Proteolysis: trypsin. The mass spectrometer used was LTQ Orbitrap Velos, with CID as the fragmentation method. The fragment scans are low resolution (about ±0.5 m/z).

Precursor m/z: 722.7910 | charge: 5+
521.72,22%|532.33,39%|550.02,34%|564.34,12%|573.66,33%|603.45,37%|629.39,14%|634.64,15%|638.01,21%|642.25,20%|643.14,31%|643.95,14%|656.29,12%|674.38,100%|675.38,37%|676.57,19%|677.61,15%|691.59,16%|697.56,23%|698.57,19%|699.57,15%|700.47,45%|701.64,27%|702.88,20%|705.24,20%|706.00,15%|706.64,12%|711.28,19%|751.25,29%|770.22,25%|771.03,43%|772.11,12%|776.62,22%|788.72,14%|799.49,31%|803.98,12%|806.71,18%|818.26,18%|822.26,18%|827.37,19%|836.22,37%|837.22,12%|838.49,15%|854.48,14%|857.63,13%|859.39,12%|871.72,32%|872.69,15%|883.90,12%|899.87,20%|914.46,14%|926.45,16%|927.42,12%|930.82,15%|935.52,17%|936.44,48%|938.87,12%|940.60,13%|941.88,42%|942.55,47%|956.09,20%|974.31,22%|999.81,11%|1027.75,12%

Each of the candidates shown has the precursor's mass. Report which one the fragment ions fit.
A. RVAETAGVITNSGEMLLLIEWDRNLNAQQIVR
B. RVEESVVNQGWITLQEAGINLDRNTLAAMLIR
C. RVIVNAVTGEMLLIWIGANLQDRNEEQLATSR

B; RVEESVVNQGWITLQEAGINLDRNTLAAMLIR. Looking at matched b and y ions, we get 6 for A, 19 for B and 9 for C.

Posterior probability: 0.99
Annotated peaks:
y4	532.33
y5	603.45
y6	674.38
y15++	836.22
y16++	871.72
y17++	936.44
b6	700.47
b7	799.49
b10++	550.02
b11++	643.14
b25+++	941.88
y6 M+1	675.38